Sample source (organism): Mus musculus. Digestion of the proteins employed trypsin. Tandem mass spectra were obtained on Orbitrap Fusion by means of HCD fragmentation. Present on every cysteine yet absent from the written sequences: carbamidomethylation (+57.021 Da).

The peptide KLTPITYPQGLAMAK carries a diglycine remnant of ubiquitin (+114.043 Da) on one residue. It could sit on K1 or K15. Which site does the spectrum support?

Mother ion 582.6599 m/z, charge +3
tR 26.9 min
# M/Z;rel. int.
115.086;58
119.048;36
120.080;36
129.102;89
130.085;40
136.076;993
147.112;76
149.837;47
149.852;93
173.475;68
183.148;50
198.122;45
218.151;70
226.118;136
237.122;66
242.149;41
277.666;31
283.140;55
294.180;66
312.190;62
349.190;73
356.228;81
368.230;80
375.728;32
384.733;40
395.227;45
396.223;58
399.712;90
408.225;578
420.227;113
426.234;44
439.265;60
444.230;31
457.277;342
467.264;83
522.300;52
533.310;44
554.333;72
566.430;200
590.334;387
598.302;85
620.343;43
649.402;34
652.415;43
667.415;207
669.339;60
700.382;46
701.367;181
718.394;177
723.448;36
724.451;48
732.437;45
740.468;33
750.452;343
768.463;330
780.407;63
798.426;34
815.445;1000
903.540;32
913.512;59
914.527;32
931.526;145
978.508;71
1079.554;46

A modification at K1 accounts for y8++ at 408.225, y6 at 590.334 and y8 at 815.445, whereas one at K15 does not. The site turns out to be K1: K(gg)LTPITYPQGLAMAK.

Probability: 0.99
Fragment ions:
y8: 815.445
immonium Y: 136.076
y8++: 408.225
y6: 590.334
b6-H2O: 750.452
b3: 457.277
b6: 768.463
b5: 667.415
y7-NH3: 701.367
y7: 718.394
b7: 931.526
internal PQ: 226.118
y4: 420.227
y8-NH3++: 399.712
y1-H2O: 129.102
internal PQGLAM: 598.302
internal PQGLA: 467.264
b2: 356.228
y1: 147.112
y3: 349.190
b4: 554.333
y9: 978.508
y2: 218.151
internal LTP-H2O: 294.180
internal LTP: 312.190
b3-H2O: 439.265
b7-H2O: 913.512
internal PQGL: 396.223
internal PQG: 283.140
y10: 1079.554
internal PQ-CO: 198.122
y5: 533.310
internal GLA: 242.149
y1-NH3: 130.085
b6++: 384.733
b5-H2O: 649.402
y8-NH3: 798.426
a6: 740.468
b6-H2O++: 375.728
b4++: 277.666